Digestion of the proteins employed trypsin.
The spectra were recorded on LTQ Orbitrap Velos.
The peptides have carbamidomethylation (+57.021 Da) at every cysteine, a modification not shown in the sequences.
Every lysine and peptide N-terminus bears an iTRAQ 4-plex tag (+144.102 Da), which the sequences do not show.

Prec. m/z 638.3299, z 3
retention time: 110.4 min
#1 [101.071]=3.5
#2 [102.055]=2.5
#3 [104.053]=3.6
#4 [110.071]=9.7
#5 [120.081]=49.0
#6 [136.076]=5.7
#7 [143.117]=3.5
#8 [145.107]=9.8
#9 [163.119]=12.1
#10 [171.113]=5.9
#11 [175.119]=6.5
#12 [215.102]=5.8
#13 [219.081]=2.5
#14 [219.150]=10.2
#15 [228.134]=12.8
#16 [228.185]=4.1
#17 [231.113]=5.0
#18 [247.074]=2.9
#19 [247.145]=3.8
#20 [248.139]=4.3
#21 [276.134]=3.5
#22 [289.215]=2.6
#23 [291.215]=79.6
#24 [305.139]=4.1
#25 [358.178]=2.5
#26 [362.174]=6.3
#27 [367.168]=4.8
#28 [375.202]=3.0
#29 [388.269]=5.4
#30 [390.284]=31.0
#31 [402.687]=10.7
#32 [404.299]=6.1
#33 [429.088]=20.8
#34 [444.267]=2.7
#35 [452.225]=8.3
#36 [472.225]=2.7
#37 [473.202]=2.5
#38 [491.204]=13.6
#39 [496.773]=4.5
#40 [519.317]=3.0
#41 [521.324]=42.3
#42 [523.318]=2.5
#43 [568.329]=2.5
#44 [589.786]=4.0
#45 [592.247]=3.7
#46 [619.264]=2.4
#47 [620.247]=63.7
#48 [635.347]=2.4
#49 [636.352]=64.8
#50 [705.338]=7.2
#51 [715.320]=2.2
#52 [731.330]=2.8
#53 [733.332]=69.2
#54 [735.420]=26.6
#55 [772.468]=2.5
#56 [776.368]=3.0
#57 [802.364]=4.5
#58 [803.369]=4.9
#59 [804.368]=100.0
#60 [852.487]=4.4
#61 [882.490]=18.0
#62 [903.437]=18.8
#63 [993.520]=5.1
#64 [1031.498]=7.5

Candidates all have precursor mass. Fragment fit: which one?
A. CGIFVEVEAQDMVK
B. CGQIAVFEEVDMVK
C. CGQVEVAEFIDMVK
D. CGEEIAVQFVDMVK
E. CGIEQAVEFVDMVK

D, namely CGEEIAVQFVDMVK.

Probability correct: 99%
Annotation: imm Q = 101.071, imm E = 102.055, imm M = 104.053, imm F = 120.081, int(AV-CO) = 143.117, int(AV) = 171.113, int(VD) = 215.102, int(DM-CO) = 219.081, int(FV-CO) = 219.150, int(VQ) = 228.134, int(DM) = 247.074, int(FV) = 247.145, int(QF-CO) = 248.139, int(QF) = 276.134, y1+ = 291.215, b1+ = 305.139, int(FVD) = 362.174, int(VQF) = 375.202, y2+ = 390.284, b3+ = 491.204, y7-H2O++ = 496.773, y3+ = 521.324, b4+ = 620.247, y4+ = 636.352, a5+ = 705.338, b5-H2O+ = 715.320, b5+ = 733.332, y5+ = 735.420, b6+ = 804.368, y6+ = 882.490, b7+ = 903.437, y7-NH3+ = 993.520, b8+ = 1031.498